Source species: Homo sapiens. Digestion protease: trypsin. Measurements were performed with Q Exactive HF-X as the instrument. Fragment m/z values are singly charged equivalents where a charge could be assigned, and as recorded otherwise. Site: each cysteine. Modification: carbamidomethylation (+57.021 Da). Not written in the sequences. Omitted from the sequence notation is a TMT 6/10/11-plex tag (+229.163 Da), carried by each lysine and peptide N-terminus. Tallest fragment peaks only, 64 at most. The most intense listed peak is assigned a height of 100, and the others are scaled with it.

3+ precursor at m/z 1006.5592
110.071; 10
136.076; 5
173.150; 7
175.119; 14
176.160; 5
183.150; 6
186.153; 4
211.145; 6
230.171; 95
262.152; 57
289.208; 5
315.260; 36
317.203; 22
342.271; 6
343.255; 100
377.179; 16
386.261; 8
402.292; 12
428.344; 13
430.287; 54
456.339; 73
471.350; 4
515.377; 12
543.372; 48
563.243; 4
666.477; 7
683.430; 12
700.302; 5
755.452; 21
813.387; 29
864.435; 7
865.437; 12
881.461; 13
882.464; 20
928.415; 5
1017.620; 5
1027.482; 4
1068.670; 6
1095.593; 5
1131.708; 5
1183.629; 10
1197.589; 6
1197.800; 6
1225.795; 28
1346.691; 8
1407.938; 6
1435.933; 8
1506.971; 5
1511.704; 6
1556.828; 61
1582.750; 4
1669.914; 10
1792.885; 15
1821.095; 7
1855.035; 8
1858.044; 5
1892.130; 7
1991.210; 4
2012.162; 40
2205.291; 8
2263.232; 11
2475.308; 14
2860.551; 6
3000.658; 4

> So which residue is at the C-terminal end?
Arginine (R)

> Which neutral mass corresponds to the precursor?
Taking the proton mass 1.00728 off the m/z and then multiplying by 3 gives 3016.656 Da.

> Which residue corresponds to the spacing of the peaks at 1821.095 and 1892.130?
The gap equals 71.035 and corresponds to alanine (A), which has a residue mass of 71.037.

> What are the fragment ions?
- 175.119: y1 +R
- 262.152: y2 +S
- 377.179: y3 +D
- 563.243: y5 +AD
- 700.302: y6 +H
- 813.387: y7 +L
- 928.415: y8 +D
- 1027.482: y9 +V
- 1197.589: y11 +AV
- 1511.704: y14 +GQE
- 1582.750: y15 +A
- 1792.885: y17 +PL
- 2263.232: y19 +IK
- 2475.308: y21 +PD
- 317.203: b1 +S
- 430.287: b2 +L
- 543.372: b3 +I
- 755.452: b5 +PD
- 1225.795: b7 +IK
- 1435.933: b9 +PL
- 1506.971: b10 +A
- 1821.095: b13 +GQE
- 1892.130: b14 +A
- 1991.210: b15 +V
- 2205.291: b17 +VD
- 289.208: a1
- 402.292: a2
- 515.377: a3
- 1197.800: a7
- 1407.938: a9
- 183.150: int(IP-CO)
- 211.145: int(IP)
- 471.350: int(IK)
- 683.430: int(PDIK)
- 110.071: Imm-H
- 230.171: whole tag

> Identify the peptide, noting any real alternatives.
1. SLIPDIKPLAGQEAVVDLHADDSR, firm, 99%

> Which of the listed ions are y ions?
y1, y2, y3, y5, y6, y7, y8, y9, y11, y14, y15, y17, y19 and y21.